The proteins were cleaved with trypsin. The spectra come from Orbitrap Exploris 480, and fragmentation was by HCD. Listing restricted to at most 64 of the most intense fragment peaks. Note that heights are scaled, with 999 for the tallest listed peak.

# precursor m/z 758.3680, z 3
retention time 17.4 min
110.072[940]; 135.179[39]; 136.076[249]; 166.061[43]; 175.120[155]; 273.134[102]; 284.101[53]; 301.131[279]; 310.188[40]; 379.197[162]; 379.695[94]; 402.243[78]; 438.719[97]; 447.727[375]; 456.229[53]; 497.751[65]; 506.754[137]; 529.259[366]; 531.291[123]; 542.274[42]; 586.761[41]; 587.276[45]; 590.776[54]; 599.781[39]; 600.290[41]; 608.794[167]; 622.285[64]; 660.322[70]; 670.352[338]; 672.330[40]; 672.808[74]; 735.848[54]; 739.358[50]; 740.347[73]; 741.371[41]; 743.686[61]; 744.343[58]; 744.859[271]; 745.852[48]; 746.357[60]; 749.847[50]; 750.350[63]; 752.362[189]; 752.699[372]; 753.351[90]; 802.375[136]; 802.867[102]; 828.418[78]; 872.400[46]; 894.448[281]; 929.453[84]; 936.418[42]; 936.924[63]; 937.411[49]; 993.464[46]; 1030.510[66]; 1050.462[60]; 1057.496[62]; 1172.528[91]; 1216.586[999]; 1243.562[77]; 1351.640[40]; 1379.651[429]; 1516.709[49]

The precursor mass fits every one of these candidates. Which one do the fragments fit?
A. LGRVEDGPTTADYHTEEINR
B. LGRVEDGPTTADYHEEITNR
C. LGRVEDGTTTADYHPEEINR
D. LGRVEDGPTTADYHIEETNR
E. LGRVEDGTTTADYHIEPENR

C, that is, LGRVEDGTTTADYHPEEINR.

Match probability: 0.99
Annotated peaks: 110.072 (immonium H) | 136.076 (immonium Y) | 175.120 (y1+) | 273.134 (internal YH-CO) | 301.131 (internal YH) | 310.188 (b3-NH3+) | 379.197 (y6++) | 402.243 (y3+) | 438.719 (y7-H2O++) | 447.727 (y7++) | 456.229 (b9-H2O++) | 506.754 (b10-H2O++) | 529.259 (y8++) | 531.291 (y4+) | 542.274 (b11-H2O++) | 586.761 (y9++) | 599.781 (b12-H2O++) | 600.290 (b12-NH3++) | 608.794 (b12++) | 622.285 (y10++) | 660.322 (y5+) | 670.352 (b6+) | 672.808 (y11++) | 740.347 (y6-NH3+) | 749.847 (b14-H2O++) | 750.350 (b14-NH3++) | 752.362 (precursor-H2O+++) | 752.699 (precursor-NH3+++) | 802.375 (y14++) | 828.418 (b8+) | 894.448 (y7+) | 929.453 (b9+) | 936.418 (b17++) | 936.924 (b17++ isotope) | 1030.510 (b10+) | 1057.496 (y8+) | 1172.528 (y9+) | 1216.586 (b12+) | 1243.562 (y10+) | 1351.640 (a13+) | 1379.651 (b13+) | 1516.709 (b14+)